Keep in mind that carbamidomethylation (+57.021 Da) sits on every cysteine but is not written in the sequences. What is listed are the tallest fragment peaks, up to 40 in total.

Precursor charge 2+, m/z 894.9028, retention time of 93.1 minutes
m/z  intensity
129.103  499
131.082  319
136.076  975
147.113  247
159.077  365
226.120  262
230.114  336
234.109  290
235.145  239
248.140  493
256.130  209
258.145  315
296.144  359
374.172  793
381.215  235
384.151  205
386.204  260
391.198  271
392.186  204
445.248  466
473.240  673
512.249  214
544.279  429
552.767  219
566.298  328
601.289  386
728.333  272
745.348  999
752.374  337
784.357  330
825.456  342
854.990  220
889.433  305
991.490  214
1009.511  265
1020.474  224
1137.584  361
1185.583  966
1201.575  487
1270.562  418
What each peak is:
imm. Y: 136.08
y1-18: 129.10
y9: 1270.56
b2: 159.08
y5: 752.37
y4: 566.30
a2: 131.08
y2-17: 258.15
y6: 889.43
y3-17: 386.20
y1: 147.11
y7: 1020.47
Peptide call: SASSSVSYMHWYQQK
Conf.: 0.99
Mods: none | Molecular formula: C79H113N21O25S | Precursor mass error: -1.5 ppm | Share of listed intensity explained: 30% | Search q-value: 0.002 | Precursor neutral mass: 1787.791 Da | Cleavage: one end was not made by the enzyme | Residues whose order the peaks leave open: S1-A2, S3-V6, S7-Y8, Y12-Q14

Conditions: Enzyme: trypsin. The mass spectrometer used was Q Exactive HF, with HCD as the fragmentation method.